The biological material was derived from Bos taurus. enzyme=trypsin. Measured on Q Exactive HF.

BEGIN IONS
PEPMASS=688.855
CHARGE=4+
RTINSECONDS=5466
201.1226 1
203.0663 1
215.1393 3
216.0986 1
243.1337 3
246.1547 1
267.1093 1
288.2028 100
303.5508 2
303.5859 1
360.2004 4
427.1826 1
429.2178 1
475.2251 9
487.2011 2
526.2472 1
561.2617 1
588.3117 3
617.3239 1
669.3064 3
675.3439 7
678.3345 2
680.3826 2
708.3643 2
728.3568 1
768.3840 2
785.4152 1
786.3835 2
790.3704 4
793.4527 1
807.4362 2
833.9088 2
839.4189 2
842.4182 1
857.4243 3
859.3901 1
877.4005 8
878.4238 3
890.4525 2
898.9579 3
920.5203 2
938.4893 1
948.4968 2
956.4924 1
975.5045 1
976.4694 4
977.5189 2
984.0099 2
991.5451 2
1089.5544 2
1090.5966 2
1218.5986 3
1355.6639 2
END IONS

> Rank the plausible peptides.
LEEDTVVAVLNTIHEIVSDSLDNAR 0.99

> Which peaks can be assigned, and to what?
y2 = 246.1547; y3 = 360.2004; y4 = 475.2251; y5 = 588.3117; y6 = 675.3439; y7 = 790.3704; y8 = 877.4005; y9 = 976.4694; y10 = 1089.5544; y11 = 1218.5986; y12 = 1355.6639; y12(2+) = 678.3345; y15(2+) = 842.4182; y16(2+) = 898.9579; y17(2+) = 948.4968; y18(2+) = 984.0099; b2 = 243.1337; b4 = 487.2011; b7 = 786.3835; b8 = 857.4243; b9 = 956.4924; y8-H2O = 859.3901; y15-NH3(2+) = 833.9088; y16-NH3(2+) = 890.4525; y18-NH3(2+) = 975.5045; b6-H2O = 669.3064; b7-H2O = 768.3840; b8-H2O = 839.4189; a2 = 215.1393

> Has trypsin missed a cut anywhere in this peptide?
None were missed.

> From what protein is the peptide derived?
ARVCF delta catenin family member (ARVCF, A0A3Q1LPQ8), residues 781 to 805.

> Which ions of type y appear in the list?
y2, y3, y4, y5, y6, y7, y8, y9, y10, y11, y12, y15, y16, y17 and y18.